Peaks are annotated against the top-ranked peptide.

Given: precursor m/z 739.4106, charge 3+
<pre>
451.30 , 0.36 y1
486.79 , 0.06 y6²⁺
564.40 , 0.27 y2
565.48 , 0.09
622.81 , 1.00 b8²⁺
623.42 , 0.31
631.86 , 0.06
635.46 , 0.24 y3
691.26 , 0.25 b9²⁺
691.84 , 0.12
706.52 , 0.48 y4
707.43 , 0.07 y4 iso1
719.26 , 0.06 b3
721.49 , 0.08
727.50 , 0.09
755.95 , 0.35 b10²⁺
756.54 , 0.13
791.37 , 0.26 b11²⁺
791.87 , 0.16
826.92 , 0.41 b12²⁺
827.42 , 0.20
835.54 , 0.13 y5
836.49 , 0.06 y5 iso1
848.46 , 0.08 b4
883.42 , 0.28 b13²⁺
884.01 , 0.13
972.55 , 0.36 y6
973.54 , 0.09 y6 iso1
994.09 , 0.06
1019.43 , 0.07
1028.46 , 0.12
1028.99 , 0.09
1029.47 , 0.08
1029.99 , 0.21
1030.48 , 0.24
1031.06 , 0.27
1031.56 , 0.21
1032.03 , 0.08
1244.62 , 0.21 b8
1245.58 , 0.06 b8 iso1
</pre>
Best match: [+304.2071]-EREEPIADHEAALK[+304.2071] 99%
Mods: a TMTpro tag on the N-terminus and a TMTpro tag on K14
Calculated monoisotopic mass: 2215.2094 Da
Matched intensity: 64%
Backbone bonds with an ion: 8 of 13
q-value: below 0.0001
Species: Streptomyces formicae
Residues whose order the peaks leave open: E1-E3, P5-D8

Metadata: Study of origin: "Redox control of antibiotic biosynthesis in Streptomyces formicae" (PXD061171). Species of origin: Streptomyces formicae. Sample conditions: material: whole-cell biomass; medium: SFM agar; time: 5 days growth. Proteolytic enzyme: trypsin. Fragment spectra were generated by CID and measured on Orbitrap Eclipse. Fragment m/z values are accurate only to about 0.5.